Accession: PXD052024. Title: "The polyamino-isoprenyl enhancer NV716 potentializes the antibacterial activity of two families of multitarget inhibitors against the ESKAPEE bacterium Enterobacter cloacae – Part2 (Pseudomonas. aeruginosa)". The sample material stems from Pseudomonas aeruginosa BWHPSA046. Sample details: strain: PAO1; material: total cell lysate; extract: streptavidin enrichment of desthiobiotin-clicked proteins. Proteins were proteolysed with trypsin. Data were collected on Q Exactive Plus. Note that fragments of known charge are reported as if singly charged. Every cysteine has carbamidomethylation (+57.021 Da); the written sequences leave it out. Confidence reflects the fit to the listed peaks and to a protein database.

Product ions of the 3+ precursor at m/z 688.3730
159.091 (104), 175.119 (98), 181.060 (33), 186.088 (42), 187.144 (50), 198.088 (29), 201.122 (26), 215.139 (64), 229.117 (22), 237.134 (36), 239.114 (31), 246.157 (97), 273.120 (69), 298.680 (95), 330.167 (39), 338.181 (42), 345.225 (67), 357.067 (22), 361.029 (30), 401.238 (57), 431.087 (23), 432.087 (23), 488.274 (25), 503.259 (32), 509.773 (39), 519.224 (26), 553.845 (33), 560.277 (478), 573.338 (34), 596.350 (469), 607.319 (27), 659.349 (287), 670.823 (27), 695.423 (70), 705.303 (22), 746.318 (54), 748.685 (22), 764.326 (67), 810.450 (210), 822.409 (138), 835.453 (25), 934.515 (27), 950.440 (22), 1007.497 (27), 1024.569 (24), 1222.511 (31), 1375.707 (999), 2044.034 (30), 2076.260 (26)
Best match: AFGGNLKLAIAAYNAGEGAVR (80%); AFGGNLKLAIAANYAGEGAVR (5%)
Precursor neutral mass: 2062.097 Da
Fragment matches under the best match:
175.119  y_1
345.225  y_3
659.349  y_7
1007.497  y_10
1375.707  y_14
560.277  b_6
401.238  b_8 2+
186.088  int NA